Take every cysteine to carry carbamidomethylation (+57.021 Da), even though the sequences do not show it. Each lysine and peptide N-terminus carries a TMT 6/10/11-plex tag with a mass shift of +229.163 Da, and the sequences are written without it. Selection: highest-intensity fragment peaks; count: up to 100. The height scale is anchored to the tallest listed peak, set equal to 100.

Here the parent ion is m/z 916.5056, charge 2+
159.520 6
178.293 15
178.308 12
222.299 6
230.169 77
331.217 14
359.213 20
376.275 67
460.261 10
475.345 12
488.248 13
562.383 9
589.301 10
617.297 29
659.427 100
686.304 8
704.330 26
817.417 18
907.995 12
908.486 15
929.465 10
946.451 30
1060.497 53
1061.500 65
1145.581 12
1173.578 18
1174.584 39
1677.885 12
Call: EEESLENIPSVK
Match probability: 0.99
Mods: only the fixed ones | Precursor error: -0.8 ppm | Share of listed intensity explained: 83% | Cleavages seen: 11 of 11 | From protein: Rab3 GTPase-activating protein catalytic subunit (Rab3gap1, Q80UJ7) | Organism: Mus musculus | Observed mass: 1830.997 Da
Identified fragments:
intact tag: 230.17
a1: 331.22
b1: 359.21
y1: 376.28
a2: 460.26
y2: 475.35
b2: 488.25
y3: 562.38
a3: 589.30
b3: 617.30
y4: 659.43
b4: 704.33
b5: 817.42
precursor-NH3++: 908.00
b6: 946.45
b7: 1060.50
b7 M+1: 1061.50
a8: 1145.58
b8: 1173.58

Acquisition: Organisms in this study: Homo sapiens and Mus musculus. Experimental condition: method: TMT isobaric labelling, high pH reversed-phase fractionation, nanoLC-MS/MS DDA; fraction: fraction 7. Cleaved with trypsin. Fragmentation type: HCD.